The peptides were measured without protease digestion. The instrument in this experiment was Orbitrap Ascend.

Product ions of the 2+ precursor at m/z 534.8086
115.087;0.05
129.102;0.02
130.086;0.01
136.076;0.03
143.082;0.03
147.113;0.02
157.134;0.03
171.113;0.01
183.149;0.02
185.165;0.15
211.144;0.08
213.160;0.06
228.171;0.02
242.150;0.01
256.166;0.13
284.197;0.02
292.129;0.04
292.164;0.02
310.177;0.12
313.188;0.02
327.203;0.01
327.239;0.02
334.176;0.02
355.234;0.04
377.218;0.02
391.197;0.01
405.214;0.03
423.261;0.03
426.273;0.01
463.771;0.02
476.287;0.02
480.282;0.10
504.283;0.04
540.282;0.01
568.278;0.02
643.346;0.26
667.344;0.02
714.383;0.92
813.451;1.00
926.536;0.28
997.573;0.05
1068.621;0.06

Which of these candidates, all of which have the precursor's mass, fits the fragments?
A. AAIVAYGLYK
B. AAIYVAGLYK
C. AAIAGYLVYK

Candidate A, AAIVAYGLYK. How many b and y ions does each candidate match? 14 for A, 10 for B and 9 for C.

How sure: very strong
Matched peaks: 115.087: a2+ | 129.102: y1-H2O+ | 130.086: y1-NH3+ | 136.076: imm(Y) | 143.082: b2+ | 147.113: y1+ | 171.113: internal VA | 185.165: internal IV-CO | 213.160: internal IV | 228.171: a3+ | 256.166: b3+ | 284.197: internal AIV | 292.129: internal AYG | 292.164: y2-H2O+ | 310.177: y2+ | 327.239: a4+ | 334.176: internal VAY | 355.234: b4+ | 391.197: internal VAYG | 405.214: internal AYGL | 423.261: y3+ | 426.273: b5+ | 463.771: y8++ | 480.282: y4+ | 643.346: y5+ | 714.383: y6+ | 813.451: y7+ | 926.536: y8+ | 997.573: y9+